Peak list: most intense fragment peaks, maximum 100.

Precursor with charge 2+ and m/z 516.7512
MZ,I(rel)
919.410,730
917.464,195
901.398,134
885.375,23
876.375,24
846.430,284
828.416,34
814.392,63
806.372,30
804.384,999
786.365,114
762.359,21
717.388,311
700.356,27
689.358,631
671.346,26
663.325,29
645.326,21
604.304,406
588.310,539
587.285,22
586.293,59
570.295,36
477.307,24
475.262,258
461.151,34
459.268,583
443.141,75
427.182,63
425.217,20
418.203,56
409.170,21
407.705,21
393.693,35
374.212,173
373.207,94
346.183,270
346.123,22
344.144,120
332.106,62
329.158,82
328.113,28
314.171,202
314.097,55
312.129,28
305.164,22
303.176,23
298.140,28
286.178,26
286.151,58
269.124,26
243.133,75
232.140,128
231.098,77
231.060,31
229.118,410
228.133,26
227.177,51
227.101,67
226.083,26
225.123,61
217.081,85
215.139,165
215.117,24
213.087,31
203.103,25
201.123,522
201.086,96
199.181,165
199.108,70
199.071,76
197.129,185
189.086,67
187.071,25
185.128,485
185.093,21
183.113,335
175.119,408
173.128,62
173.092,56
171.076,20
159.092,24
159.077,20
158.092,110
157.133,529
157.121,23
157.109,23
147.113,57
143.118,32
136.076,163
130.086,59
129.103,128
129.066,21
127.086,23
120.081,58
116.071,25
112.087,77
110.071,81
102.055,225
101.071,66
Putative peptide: LDDTELNGR
Probability: 0.99
Next best: n/a
Modifications: none | Elemental formula: C41H69N13O18 | Error: -0.5 ppm | Share of listed intensity explained: 55% | Bonds covered: 8 of 8 | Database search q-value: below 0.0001 | Taxon: Drosophila melanogaster | Precursor neutral mass: 1031.488 Da | Order not fixed by the main ion series: none
Peak assignments: 175.119: y1, 232.140: y2, 346.183: y3, 459.268: y4, 588.310: y5, 689.358: y6, 804.384: y7, 919.410: y8, 229.118: b2, 344.144: b3, 157.109: y1-H2O, 158.092: y1-NH3, 215.117: y2-NH3, 329.158: y3-NH3, 570.295: y5-H2O, 671.346: y6-H2O, 393.693: y7-H2O(2+), 901.398: y8-H2O, 427.182: b4-H2O, 201.123: a2, 189.086: internal DT-CO, 199.071: internal DT-H2O, 203.103: internal TE-CO, 213.087: internal TE-H2O, 215.139: internal EL-CO, 217.081: internal DT, 225.123: internal EL-H2O, 228.133: internal LN, 231.060: internal DD, 231.098: internal TE, 243.133: internal EL, 314.097: internal DDT-H2O, 328.113: internal DTE-H2O, 332.106: internal DDT, 346.123: internal DTE, 461.151: internal DDTE, 102.055: E immonium, 112.087: R-NH3 immonium

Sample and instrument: Organism: Drosophila melanogaster. Digestion protease: trypsin. Instrument = Q Exactive; fragmentation = HCD.